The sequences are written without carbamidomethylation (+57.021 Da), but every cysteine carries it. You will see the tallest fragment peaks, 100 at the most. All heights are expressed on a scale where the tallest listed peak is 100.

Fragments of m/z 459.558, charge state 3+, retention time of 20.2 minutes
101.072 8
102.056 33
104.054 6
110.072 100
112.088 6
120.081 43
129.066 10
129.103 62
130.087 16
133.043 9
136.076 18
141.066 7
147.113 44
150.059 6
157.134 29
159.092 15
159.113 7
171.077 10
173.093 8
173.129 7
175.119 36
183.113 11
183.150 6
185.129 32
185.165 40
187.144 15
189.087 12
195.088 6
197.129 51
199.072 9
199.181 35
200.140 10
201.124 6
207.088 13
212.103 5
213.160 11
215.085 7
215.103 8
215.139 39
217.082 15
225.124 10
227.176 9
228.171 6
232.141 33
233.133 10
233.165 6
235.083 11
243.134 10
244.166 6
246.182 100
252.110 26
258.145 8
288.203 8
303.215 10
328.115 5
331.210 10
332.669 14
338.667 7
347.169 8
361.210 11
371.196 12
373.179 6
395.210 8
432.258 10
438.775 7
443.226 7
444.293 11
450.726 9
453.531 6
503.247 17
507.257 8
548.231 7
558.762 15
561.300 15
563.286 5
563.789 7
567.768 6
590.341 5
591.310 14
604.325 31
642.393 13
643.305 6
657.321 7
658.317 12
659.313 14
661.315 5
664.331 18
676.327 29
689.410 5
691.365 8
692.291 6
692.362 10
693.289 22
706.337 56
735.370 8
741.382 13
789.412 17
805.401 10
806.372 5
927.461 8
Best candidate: ELESELDEERK (prob. 0.99)
Share of listed intensity explained: 23%; Cleavages seen: 8 of 10; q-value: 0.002; From protein: Myosin-10-like (LOC116307794, A0A6P8J216); Location: 1588-1598; Measured neutral mass: 1375.652 Da
Peak annotations: a1 at 102.056; immonium R-NH3 at 112.088; y1-H2O at 129.103; y1-NH3 at 130.087; y1 at 147.113; a2 at 215.139; b2-H2O at 225.124; b2 at 243.134; y2 at 303.215; y5++ at 338.667; y6++ at 395.210; y3 at 432.258; y7-H2O++ at 450.726; y8++ at 503.247; y9-H2O++ at 558.762; y4 at 561.300; y9++ at 567.768; y5-H2O at 658.317; y5 at 676.327; y6 at 789.412

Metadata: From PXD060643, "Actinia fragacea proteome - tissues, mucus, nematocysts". The biological source of the sample is Actinia fragacea. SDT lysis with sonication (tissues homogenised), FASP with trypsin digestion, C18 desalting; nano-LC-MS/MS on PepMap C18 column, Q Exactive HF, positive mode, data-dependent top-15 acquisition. Conditions of this sample: extract: SDT buffer protein extract, trypsin digest. Proteins were cut into peptides with trypsin. The mass spectrometer used was Q Exactive HF, with HCD as the fragmentation method.